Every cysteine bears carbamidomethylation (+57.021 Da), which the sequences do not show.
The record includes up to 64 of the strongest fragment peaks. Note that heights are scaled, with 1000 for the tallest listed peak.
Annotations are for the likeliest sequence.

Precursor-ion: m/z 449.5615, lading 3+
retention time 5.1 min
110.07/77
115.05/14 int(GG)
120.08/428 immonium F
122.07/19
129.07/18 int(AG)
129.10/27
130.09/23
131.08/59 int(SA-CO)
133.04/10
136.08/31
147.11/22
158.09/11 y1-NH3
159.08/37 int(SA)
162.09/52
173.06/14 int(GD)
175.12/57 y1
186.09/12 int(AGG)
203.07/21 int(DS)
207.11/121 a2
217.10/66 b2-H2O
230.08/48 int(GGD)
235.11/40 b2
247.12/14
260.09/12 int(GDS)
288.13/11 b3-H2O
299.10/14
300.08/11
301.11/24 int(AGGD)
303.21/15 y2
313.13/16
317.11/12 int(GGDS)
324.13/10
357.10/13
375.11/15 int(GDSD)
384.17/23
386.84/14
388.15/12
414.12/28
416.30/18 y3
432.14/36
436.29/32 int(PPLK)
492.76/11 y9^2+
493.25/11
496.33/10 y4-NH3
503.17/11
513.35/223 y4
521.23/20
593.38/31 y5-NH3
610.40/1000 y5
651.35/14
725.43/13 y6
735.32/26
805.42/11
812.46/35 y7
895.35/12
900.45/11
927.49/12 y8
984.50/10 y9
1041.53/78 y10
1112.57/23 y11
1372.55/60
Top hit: FSAGGDSDPPLKR
Reliability: very high, 99%
Calculated monoisotopic mass: 1345.6626 Da
Error: +0.0 ppm
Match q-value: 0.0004
Stretches of unproven order: F1-S2

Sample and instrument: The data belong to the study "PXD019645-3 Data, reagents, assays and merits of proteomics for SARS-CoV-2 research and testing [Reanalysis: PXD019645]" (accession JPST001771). Digestion protease: trypsin. Acquisition was done on Orbitrap Fusion Lumos.